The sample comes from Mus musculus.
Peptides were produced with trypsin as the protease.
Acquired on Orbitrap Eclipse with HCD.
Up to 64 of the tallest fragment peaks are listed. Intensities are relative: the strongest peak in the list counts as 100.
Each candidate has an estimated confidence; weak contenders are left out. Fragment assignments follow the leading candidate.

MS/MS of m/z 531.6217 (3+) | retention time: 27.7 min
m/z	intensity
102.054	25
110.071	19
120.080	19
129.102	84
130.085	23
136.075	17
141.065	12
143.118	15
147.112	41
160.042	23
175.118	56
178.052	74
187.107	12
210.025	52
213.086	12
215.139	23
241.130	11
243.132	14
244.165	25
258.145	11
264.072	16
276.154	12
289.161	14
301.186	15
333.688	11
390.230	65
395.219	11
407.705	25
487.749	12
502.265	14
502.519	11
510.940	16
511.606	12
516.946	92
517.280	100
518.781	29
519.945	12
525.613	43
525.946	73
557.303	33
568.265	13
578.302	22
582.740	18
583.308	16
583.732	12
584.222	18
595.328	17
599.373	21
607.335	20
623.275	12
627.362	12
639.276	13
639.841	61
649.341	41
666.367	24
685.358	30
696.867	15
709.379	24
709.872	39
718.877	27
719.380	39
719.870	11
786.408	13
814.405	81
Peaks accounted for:
175.118  y_1
595.328  y_4
666.367  y_5
333.688  y_5++
390.230  y_6++
518.781  y_8++
583.308  y_9++
639.841  y_10++
557.303  b_4
685.358  b_5
814.405  b_6
407.705  b_6++
709.872  b_11++
578.302  y_4-NH3
289.161  y_4-H2O++
649.341  y_5-NH3
709.379  y_11-NH3++
786.408  a_6
525.613  precursor-H2O+++
525.946  precursor-NH3+++
215.139  int(LE-CO)
243.132  int(LE)
102.054  imm(E)
136.075  imm(Y)
Proposed peptides: {"[+57.0215]-TRLEQEIATYRR": "50%", "TRLE[+57.0215]QEIATYRR": "5%", "another sequence or form": "45%"}
Localization is not certain.